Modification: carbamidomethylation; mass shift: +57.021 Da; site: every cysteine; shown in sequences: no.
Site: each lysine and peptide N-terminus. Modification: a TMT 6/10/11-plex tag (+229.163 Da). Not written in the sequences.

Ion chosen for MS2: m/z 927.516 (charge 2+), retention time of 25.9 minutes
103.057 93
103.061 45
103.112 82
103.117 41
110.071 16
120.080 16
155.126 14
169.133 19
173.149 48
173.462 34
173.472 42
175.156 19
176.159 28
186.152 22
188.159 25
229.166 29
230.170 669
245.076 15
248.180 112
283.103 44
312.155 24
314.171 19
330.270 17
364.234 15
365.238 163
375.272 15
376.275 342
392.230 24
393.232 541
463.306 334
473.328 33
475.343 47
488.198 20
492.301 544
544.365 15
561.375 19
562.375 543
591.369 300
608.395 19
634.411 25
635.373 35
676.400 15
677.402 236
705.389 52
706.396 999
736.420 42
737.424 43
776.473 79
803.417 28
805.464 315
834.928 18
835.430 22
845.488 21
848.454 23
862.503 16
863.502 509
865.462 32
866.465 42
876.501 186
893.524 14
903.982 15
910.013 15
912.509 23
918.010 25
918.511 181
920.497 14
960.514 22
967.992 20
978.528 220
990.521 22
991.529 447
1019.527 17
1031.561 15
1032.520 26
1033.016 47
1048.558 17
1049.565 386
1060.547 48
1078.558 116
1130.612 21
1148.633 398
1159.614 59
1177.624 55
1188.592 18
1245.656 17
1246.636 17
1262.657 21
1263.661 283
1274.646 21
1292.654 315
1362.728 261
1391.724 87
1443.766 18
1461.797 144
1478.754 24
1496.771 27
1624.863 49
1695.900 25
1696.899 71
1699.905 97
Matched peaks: cleaved tag at 230.170; int. VVD at 314.171; a1 at 365.238; y1 at 376.275; b1 at 393.232; y2 at 463.306; b2 at 492.301; y3-H2O at 544.365; y3 at 562.375; b3 at 591.369; y4 at 677.402; b4 at 706.396; y5 at 776.473; b5 at 805.464; y6-H2O at 845.488; y6 at 863.502; b6 at 876.501; p-H2O^2 at 918.511; y7-H2O at 960.514; y7 at 978.528; b7 at 991.529; y8-H2O at 1031.561; y8 at 1049.565; b8-H2O at 1060.547; b8 at 1078.558; y9 at 1148.633; b9-H2O at 1159.614; b9 at 1177.624; y10-H2O at 1245.656; y10-NH3 at 1246.636; y10 at 1263.661; b10-H2O at 1274.646; b10 at 1292.654; y11 at 1362.728; b11 at 1391.724; y12 at 1461.797; b12 at 1478.754
Likeliest peptide: YVVDVADSVDVSK - 99%
Chemical formula: C77[13C]8H138N16[15N]2O27; Explained intensity: 82%; Cleavages seen: 12 of 12; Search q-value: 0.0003; Taxon: Chaetomium thermophilum; Precursor neutral mass: 1853.017 Da; Order taken from the database: none

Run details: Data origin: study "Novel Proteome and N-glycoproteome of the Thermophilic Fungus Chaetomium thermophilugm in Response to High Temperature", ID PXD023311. Organism(s): Thermochaetoides thermophila. Conditions of this sample: strain: CGMCC 3.17990; material: mycelium; medium: CCM medium; time: 3 days growth; temperature: 30, 50 and 55 °C mixed in one TMT set; fraction: 12. The protease here was trypsin. For these measurements the instrument was Q Exactive Plus and fragmentation was done by HCD.